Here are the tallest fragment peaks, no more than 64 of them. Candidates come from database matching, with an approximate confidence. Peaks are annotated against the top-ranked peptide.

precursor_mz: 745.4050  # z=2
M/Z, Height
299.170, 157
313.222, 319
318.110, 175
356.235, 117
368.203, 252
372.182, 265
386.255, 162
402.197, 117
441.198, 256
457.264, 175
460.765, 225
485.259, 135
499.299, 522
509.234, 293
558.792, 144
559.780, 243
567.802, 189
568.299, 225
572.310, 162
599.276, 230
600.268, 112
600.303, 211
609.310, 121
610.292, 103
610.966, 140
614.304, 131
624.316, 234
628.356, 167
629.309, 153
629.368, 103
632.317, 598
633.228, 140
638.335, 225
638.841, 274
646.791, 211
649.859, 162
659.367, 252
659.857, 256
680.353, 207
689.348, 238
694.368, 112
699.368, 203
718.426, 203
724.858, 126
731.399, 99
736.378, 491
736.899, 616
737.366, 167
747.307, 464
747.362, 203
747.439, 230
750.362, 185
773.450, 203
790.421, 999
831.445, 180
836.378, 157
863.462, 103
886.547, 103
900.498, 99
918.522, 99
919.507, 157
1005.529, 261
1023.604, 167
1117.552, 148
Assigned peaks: 457.264 a4, 485.259 b4, 499.299 y4, 558.792 y9-H2O^2, 567.802 y9^2, 568.299 y9^2 iso1, 632.317 y10^2, 680.353 y11-NH3^2, 736.899 precursor-NH3^2, 790.421 y6, 863.462 b7, 918.522 y7, 1005.529 y8, 1117.552 y9-NH3
Proposed sequence: LLEESKYQNLPR (confidence 99%)
Monoisotopic mass: 1488.7936 Da
Precursor error: +1.2 ppm
Share of listed intensity explained: 31%
Cleavages seen: 7 of 11
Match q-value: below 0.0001
Observed mass: 1488.795 Da
Residues the ladder does not order: N9-R12

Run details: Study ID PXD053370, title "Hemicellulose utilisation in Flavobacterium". In terms of species, the sample is from Flavobacterium sp. F52. Recorded for this sample: strain: DSM2064 (UW101); material: whole cells; medium: minimal A medium with glucose. Digest: trypsin. The instrument in this experiment was Orbitrap Fusion.